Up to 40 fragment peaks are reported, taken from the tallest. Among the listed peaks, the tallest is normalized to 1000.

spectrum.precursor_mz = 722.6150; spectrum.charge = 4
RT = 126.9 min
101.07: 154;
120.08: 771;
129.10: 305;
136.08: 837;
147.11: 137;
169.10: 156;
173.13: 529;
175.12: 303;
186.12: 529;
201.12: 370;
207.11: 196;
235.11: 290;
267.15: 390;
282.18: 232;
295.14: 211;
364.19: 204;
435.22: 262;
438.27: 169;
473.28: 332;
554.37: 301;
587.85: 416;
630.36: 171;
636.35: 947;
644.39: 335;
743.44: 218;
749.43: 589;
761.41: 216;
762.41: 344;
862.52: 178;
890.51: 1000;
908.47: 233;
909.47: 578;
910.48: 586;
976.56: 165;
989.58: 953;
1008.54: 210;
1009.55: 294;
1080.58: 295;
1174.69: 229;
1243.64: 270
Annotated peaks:
y1 +R 175.12
y4 +VQA 473.28
y5 +Y 636.35
y6 +L 749.43
y7 +L 862.52
y8 +N 976.56
b2 +FF 295.14
a2 267.15
int(PVQL) 438.27
immonium Q 101.07
immonium F 120.08
immonium Y 136.08
Call: FFYSDQNVDSRDPVQLNLLYVQAR
Confidence in the match: 0.90
Could also be: none found
Formula: C130H195N35O40 | Calculated monoisotopic mass: 2886.4301 Da | Precursor mass error: +0.3 ppm | Bond coverage: 7 of 23 | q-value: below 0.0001 | Measured neutral mass: 2886.431 Da | Residues the ladder does not order: Y3-L16, V21-A23
Probably co-isolated: SIYAVFGSEIDLK (2+, m/z 721.38): y1 147.11, b2 201.12, b3 364.19, b4 435.22, y7 761.41, y8 908.47

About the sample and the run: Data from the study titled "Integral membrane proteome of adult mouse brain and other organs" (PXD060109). Sample source (organism): Mus musculus. Proteins were subjected to digestion with trypsin.